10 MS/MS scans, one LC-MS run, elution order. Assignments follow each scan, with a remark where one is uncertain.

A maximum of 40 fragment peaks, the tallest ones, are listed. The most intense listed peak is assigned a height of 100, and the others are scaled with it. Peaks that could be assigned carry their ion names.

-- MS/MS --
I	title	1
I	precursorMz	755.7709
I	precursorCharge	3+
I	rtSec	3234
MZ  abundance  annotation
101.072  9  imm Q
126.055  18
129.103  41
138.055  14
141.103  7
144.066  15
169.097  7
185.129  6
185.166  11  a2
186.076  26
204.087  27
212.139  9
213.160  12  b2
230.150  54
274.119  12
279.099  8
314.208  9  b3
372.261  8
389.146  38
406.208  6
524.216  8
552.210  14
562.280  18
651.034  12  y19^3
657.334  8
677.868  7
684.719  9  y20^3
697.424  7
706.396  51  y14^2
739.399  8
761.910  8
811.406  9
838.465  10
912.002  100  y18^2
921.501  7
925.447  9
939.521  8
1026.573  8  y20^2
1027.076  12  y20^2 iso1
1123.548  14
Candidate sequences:
1. LVTKPSQVPPPSRPPPIPGSGR at M+1	0.60

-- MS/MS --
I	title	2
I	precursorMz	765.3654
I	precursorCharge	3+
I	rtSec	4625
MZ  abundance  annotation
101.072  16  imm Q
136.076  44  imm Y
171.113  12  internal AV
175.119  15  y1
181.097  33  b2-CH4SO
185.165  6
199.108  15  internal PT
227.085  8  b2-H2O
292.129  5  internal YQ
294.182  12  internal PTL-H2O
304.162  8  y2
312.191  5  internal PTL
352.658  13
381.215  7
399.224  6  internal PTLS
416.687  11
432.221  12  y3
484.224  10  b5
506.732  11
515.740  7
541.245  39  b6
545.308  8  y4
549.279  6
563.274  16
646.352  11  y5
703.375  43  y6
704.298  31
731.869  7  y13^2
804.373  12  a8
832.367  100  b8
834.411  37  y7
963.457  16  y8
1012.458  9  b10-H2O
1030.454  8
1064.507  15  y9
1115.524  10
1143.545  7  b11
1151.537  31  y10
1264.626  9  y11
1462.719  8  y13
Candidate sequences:
1. M[+15.9949]PS[-18.0106]AVGYQPTLSTEMGTLQER	0.75

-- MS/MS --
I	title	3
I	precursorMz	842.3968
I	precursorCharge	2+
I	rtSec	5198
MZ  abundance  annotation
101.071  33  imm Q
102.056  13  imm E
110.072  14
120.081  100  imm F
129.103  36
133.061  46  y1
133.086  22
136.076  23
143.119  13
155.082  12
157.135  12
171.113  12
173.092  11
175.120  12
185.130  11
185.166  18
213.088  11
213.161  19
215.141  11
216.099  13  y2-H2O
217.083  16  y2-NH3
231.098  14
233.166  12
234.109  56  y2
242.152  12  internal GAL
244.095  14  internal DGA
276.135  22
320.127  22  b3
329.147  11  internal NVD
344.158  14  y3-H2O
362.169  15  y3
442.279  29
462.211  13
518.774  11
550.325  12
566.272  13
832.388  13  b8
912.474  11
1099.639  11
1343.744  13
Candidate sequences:
1. FDGALNVDITEFQTN	0.90

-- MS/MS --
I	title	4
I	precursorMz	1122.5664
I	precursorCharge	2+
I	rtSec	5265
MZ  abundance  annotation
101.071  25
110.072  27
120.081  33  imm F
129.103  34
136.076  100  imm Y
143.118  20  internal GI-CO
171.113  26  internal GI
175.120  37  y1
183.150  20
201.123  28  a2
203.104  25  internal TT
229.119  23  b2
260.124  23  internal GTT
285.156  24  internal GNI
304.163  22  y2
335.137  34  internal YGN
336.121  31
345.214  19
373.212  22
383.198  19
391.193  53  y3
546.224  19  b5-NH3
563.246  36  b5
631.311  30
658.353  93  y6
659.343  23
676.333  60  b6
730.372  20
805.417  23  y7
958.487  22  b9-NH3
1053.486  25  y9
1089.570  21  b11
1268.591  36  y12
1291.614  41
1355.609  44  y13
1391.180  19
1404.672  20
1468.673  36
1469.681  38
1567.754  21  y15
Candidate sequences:
1. DLYGNIVLSGGTTM[+15.9949]FPGISER at M+1	0.90

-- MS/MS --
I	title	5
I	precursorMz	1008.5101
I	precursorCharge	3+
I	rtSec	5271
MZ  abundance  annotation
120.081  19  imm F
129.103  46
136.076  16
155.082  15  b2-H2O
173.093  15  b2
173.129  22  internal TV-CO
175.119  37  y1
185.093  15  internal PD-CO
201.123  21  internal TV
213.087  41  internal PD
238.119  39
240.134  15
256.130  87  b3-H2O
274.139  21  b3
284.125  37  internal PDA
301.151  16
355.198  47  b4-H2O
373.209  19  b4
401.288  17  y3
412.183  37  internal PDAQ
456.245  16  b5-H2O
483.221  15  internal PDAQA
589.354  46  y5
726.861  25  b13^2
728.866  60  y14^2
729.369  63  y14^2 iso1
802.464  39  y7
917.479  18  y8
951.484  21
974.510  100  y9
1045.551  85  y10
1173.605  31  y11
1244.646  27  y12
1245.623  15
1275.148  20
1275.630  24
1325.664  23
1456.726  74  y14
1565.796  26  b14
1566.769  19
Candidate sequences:
1. ATTVTGLEM[+15.9949]FQKELPDAQAGDNVGMLLR at M+2	0.99

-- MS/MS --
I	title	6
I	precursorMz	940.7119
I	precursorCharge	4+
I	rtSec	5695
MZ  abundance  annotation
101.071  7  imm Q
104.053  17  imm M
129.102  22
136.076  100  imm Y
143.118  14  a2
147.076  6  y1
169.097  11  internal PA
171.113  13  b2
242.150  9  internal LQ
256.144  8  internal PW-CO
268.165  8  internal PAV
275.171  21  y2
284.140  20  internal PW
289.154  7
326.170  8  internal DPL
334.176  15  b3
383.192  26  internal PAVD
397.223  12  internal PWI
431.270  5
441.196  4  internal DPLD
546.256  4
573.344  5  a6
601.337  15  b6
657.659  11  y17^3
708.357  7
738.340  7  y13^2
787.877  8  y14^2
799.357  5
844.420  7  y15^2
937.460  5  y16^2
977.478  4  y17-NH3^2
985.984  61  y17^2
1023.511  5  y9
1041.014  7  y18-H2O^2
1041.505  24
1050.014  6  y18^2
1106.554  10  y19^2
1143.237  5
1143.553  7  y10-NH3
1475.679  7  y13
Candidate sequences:
1. GIYPAVDPLDSTSTMLQPWIVGEEHYETAQGVKQ	0.90

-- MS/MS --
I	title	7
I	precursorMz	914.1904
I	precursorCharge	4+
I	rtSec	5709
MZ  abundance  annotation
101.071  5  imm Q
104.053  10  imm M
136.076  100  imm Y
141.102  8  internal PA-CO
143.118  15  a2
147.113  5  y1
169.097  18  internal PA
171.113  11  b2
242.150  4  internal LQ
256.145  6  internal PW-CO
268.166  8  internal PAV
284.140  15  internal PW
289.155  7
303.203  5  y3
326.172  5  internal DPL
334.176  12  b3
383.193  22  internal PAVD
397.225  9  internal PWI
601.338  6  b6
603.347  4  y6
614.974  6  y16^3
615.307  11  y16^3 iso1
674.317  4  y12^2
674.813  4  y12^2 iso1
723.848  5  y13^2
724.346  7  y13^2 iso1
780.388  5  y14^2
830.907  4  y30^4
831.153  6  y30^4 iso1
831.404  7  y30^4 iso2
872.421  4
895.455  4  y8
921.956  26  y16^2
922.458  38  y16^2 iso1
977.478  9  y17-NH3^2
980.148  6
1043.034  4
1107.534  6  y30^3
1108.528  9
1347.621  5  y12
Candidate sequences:
1. GIYPAVDPLDSTSTMLQPWIVGEEHYETAQGVK plus a sodium ion in place of a proton (+21.982 Da), site not determined	0.40

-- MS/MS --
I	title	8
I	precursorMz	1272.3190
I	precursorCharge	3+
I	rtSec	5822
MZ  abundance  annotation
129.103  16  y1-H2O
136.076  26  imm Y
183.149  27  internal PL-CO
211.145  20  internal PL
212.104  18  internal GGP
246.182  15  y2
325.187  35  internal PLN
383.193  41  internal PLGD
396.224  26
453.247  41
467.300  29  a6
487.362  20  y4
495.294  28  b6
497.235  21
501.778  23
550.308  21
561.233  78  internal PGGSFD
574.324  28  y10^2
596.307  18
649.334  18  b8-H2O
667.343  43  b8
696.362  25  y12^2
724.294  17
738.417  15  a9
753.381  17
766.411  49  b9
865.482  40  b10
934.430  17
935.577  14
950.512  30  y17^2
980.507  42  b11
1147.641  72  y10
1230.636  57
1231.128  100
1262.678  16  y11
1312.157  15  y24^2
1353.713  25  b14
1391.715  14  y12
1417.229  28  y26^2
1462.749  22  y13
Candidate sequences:
1. VAGGPLGDVVDPIYPGGSFDPLNLAEDPDTFAELKVK at M+2	0.90

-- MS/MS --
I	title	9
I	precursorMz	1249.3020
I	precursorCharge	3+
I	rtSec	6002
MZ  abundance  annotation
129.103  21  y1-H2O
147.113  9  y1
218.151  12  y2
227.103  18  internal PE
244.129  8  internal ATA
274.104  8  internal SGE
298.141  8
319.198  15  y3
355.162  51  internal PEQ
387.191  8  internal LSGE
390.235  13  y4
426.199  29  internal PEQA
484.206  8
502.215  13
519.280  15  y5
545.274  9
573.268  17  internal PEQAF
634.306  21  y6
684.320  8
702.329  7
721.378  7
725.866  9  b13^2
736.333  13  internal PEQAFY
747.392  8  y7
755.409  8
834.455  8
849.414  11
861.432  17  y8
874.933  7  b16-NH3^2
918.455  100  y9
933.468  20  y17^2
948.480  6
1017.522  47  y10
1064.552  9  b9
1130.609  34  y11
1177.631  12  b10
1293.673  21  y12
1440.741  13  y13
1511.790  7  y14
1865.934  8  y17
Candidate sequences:
1. ETIKGFQM[+15.9949]ILSGELDSLPEQAFYLVGNIDEATAK at M+2	0.99

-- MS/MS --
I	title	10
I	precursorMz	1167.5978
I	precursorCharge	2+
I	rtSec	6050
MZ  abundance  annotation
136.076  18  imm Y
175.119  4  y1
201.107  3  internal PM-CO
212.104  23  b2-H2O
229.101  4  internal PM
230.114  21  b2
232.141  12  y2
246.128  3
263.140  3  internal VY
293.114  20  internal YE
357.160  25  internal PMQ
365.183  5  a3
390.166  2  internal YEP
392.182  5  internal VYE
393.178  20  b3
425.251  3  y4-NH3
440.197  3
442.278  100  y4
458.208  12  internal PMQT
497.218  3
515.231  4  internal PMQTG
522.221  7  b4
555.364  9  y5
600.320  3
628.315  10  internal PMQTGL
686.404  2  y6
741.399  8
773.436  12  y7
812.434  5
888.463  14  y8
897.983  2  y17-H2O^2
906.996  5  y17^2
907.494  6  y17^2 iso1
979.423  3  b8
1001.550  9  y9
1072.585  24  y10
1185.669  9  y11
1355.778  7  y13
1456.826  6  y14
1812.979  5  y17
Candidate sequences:
1. [+43.0058]-SVYEPMQTGLIAIDSMIPIGR	0.90

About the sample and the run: The sample was taken from Marchantia polymorpha. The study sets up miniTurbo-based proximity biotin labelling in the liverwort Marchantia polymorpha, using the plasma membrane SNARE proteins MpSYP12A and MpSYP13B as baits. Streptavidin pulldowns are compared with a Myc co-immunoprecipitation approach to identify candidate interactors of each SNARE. Digestion was done with trypsin. The instrument was Q Exactive, and the fragmentation method was HCD.